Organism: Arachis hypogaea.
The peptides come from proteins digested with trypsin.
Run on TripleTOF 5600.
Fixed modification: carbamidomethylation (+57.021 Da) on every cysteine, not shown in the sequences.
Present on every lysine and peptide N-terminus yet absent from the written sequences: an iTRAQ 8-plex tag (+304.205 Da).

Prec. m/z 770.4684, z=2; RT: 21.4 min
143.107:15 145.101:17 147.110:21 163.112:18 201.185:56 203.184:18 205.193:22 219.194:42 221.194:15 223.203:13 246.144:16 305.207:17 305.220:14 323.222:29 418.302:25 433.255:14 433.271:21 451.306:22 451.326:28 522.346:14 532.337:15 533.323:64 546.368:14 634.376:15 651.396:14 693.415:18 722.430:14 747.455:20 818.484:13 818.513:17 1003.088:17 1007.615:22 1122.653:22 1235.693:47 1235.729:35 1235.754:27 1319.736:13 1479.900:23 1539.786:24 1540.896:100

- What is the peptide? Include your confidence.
  LDTLAAEAK (confidence 99%)

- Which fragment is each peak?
  451.33 y1
522.35 y2
651.40 y3
722.43 y4
1007.62 y7
418.30 b1
533.32 b2
634.38 b3
747.46 b4
818.48 b5

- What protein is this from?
  Succinate dehydrogenase subunit 6, mitochondrial (Ahy_B04g070785, A0A444ZJ86), residues 139 to 147; the same sequence is also encoded elsewhere (other genes: 1).